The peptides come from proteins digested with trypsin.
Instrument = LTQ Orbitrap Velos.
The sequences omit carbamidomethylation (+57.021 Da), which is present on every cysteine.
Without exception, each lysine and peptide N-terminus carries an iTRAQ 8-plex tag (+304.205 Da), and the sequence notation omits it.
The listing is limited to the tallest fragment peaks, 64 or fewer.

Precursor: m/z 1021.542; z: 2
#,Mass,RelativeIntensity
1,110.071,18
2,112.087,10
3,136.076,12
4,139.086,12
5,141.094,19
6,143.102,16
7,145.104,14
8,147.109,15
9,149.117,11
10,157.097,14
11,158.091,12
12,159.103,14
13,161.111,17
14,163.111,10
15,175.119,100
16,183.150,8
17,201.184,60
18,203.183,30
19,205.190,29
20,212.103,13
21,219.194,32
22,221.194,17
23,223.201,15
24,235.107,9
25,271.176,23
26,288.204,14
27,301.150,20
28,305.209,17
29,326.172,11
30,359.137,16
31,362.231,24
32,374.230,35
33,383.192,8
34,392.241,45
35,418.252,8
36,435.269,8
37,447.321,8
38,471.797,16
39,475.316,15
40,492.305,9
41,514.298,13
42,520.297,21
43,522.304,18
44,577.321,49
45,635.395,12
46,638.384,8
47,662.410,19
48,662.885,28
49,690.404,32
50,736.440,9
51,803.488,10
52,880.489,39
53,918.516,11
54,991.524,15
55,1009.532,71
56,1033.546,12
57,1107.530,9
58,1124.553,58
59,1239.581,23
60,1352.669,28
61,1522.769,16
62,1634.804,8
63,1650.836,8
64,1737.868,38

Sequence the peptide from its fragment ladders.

A precursor at m/z 1021.542 with charge 2+ means a neutral mass of 2041.069 Da.

Reading the y ions from the C-terminus, with water plus a proton (19.018) as the start:
y1 175.119: +156.101 = R
y2 288.204: +113.085 = L/I
y3 435.269: +147.065 = F
y4 522.304: +87.035 = S
y5 635.395: +113.091 = L/I
y6 736.440: +101.045 = T
y8 880.489: +144.049 = maybe G + S; order not shown
y9 1009.532: +129.043 = E
y10 1124.553: +115.021 = D
y11 1239.581: +115.028 = D
y12 1352.669: +113.088 = L/I
y14 1522.769: +170.100 = maybe A + V, or G + L/I; order not shown
y15 1650.836: +128.067 = Q
From the end of the y ladder to the whole peptide (MH+): 391.24 = S with the terminal +304.21

b series, N-terminal residue first, counted from a proton (1.007):
b1 392.241: +391.234 = S with the terminal +304.21
b2 520.297: +128.056 = Q
b3 577.321: +57.024 = G
b4 690.404: +113.083 = L/I
b5 803.488: +113.084 = L/I
b6 918.516: +115.028 = D
b7 1033.546: +115.030 = D

So far the sequence reads SQGLLDDE<gap 144.049>TLSFLR, with masses in place of the unread parts. L is written for L/I.

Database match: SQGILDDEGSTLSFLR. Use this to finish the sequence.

Gap 144.049 -> GS (144.053)
Calculated mass 2041.063 Da; observed 2041.069 Da.

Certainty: 99%
Peak assignments: 112.087 -> R-NH3 immonium; 158.091 -> y1-NH3; 175.119 -> y1; 235.107 -> internal SF; 271.176 -> y2-NH3; 288.204 -> y2; 392.241 -> b1; 418.252 -> y3-NH3; 435.269 -> y3; 492.305 -> a2; 520.297 -> b2; 522.304 -> y4; 577.321 -> b3; 635.395 -> y5; 662.410 -> a4; 690.404 -> b4; 736.440 -> y6; 803.488 -> b5; 880.489 -> y8; 918.516 -> b6; 991.524 -> y9-H2O; 1009.532 -> y9; 1033.546 -> b7; 1107.530 -> y10-NH3; 1124.553 -> y10; 1239.581 -> y11; 1352.669 -> y12; 1522.769 -> y14; 1650.836 -> y15; 1737.868 -> b14-NH3